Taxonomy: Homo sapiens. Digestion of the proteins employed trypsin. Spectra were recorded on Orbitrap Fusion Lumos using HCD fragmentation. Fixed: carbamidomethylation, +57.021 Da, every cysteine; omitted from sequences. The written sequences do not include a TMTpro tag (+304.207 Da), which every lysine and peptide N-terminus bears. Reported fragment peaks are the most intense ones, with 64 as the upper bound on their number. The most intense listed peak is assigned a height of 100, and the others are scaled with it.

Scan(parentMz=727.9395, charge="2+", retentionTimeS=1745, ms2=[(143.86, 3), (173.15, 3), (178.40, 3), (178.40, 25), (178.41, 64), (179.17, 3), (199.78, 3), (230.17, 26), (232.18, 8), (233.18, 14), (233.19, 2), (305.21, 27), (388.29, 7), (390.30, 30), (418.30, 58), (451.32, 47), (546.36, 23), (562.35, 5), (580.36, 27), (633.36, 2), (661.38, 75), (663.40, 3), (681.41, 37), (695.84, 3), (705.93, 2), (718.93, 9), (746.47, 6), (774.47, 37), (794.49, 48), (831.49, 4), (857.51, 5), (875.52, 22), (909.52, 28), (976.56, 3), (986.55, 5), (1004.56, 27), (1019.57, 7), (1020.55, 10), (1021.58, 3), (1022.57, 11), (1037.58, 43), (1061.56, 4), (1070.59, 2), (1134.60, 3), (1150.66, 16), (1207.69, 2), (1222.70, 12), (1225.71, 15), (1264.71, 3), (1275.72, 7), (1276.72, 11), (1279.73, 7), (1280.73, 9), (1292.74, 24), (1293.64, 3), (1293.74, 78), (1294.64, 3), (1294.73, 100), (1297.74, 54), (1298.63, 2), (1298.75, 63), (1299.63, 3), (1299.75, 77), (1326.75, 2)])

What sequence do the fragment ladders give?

The precursor, m/z 727.9395 with charge state 2+, has neutral mass 1453.864 Da.

y series, C-terminal end first, starting from the mass of water plus a proton (19.018):
y1 451.32: +432.30 = K(+304.21)
y2 580.36: +129.04 = E
y3 681.41: +101.05 = T
y4 794.49: +113.08 = L/I
y5 909.52: +115.03 = D
y6 1037.58: +128.06 = Q
The last y ion falls 417.29 short of MH+, which corresponds to L/I with the terminal +304.21

For the b series, read from the N-terminus and start from a proton (1.007):
b1 418.30: +417.29 = L/I with the terminal +304.21
b2 546.36: +128.06 = Q
b3 661.38: +115.02 = D
b4 774.47: +113.09 = L/I
b5 875.52: +101.05 = T
b6 1004.56: +129.04 = E
From the final b ion to the full peptide (MH+, water subtracted): 432.30 = K(+304.21)

Matched to IQDLTEK, 1453.864 Da calc. Note that the steps do not separate L from I.

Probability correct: 0.99
Marked peaks: 661.38 -> b3; 418.30 -> b1; 794.49 -> y4; 451.32 -> y1; 1037.58 -> y6; 774.47 -> b4; 681.41 -> y3; 390.30 -> a1; 909.52 -> y5; 1004.56 -> b6; 580.36 -> y2; 305.21 -> intact tag; 546.36 -> b2; 875.52 -> b5; 1020.55 -> y6-NH3; 718.93 -> parent-H2O(2+); 1019.57 -> y6-H2O; 746.47 -> a4; 562.35 -> y2-H2O; 986.55 -> b6-H2O; 857.51 -> b5-H2O; 976.56 -> a6; 663.40 -> y3-H2O